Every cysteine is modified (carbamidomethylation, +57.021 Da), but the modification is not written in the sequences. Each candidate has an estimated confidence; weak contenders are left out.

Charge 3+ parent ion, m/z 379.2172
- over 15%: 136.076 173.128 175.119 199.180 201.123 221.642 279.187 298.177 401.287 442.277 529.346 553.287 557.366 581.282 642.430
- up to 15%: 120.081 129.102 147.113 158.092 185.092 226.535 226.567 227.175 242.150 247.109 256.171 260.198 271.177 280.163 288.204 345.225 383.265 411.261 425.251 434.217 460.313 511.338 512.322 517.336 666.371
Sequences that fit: {"RYGGFIPGIR": 0.99}
Formula: C53H82N16O12
Calculated monoisotopic mass: 1134.6298 Da
Error: -0.0 ppm
Share of listed intensity explained: 30%
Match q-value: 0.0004
From protein: Protein translocase subunit SecY (secY, H9UD77)
Position in protein: 334-343
Taxon: Fervidobacterium pennivorans
Order not shown by the fragments: R1-G4
Fragment assignments: 175.119 y1; 288.204 y2; 345.225 y3; 442.277 y4; 221.642 y4^2; 434.217 b4; 581.282 b5; 158.092 y1-NH3; 271.177 y2-NH3; 425.251 y4-NH3; 553.287 a5; 120.081 imm. F; 136.076 imm. Y

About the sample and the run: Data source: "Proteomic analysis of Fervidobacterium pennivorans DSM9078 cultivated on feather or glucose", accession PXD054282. Sample organism: Fervidobacterium pennivorans DSM 9078. Conditions of this sample: strain: DSM 9078; genome: CP003260. Digestion enzyme: trypsin. Spectrometer: Orbitrap Exploris 480.